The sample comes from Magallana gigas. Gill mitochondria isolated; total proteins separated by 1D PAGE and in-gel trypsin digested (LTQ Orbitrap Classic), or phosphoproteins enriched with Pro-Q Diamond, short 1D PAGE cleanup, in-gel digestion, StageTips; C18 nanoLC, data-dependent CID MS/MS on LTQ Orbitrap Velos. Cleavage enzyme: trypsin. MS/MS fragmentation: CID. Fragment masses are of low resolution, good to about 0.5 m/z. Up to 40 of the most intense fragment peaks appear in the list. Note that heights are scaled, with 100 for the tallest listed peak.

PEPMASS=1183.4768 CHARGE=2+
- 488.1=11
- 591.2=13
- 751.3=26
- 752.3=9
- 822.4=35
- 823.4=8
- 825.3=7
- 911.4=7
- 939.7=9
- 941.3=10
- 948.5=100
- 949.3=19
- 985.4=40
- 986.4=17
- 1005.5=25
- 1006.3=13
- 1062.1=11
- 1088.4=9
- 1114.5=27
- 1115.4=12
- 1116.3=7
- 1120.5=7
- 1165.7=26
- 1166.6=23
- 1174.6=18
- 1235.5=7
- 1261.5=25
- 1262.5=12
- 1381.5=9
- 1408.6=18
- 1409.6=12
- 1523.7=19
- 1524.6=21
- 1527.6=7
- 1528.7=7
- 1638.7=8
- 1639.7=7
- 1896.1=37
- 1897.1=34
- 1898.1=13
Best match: QDINPC[+57.0215]DDFFEYAC[+57.0215]GSWNK
Assignment confidence: 0.99
Also possible: none close
Chemical formula: C103H140N26O35S2; Calculated mass: 2364.9416 Da; Mass error: -1.1 ppm; Matched intensity: 71%; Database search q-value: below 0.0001; Measured neutral mass: 2364.939 Da
Peak annotations:
* 591.2 = y5
* 751.3 = y6
* 752.3 = y6 M+1
* 822.4 = y7
* 823.4 = y7 M+1
* 825.3 = b7-H2O
* 941.3 = b8-NH3
* 948.5 = y15^2+
* 985.4 = y8
* 986.4 = y8 M+1
* 1005.5 = y16^2+
* 1062.1 = y17^2+
* 1088.4 = b9-NH3
* 1114.5 = y9
* 1115.4 = y9 M+1
* 1174.6 = precursor-H2O^2+
* 1235.5 = b10-NH3
* 1261.5 = y10
* 1262.5 = y10 M+1
* 1381.5 = b11
* 1408.6 = y11
* 1409.6 = y11 M+1
* 1523.7 = y12
* 1524.6 = y12 M+1
* 1527.6 = b12-NH3
* 1528.7 = b12-NH3 M+1
* 1638.7 = y13
* 1639.7 = y13 M+1